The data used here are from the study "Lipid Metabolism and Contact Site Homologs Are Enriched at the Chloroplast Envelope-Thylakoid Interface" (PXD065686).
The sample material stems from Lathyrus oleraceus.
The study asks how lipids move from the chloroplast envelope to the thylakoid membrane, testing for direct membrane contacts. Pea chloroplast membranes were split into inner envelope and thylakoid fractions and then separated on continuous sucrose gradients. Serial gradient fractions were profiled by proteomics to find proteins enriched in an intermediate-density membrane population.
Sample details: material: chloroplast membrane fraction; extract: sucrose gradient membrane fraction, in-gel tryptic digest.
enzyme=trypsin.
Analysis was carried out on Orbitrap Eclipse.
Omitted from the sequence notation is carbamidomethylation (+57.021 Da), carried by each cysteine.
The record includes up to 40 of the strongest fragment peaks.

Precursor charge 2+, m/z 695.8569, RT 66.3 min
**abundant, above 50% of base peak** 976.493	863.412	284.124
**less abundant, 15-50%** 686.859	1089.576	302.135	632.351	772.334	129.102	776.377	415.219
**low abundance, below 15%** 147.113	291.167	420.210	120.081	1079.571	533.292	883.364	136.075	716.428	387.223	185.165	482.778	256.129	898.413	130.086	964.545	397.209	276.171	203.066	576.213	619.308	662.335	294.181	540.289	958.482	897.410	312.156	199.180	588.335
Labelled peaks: y1 +K at 147.113 | y3 +GS at 291.167 | y4 +E at 420.210 | y5 +L at 533.292 | y6 +E at 662.335 | y7 +N at 776.377 | y8 +S at 863.412 | y9 +L at 976.493 | y10 +I at 1089.576 | b2 +N[Deamidated]S at 203.066 | b3 +V at 302.135 | b4 +I at 415.219 | y1-H2O at 129.102 | y1-NH3 at 130.086 | y9-H2O at 958.482 | b3-H2O at 284.124 | b4-H2O at 397.209 | a4 at 387.223
Sequence: N[Deamidated]SVILSNELEGSK, 99%
Calculated monoisotopic mass: 1389.6987 Da
Mass error: +0.4 ppm
Bond coverage: 10 of 12
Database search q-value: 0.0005
Protein: MAR-binding filament-like protein 1-1 (KIW84_074473, A0A9D4ZZZ5)
Protein's organism: Pisum sativum
Residues the ladder does not order: N1-S2, G11-S12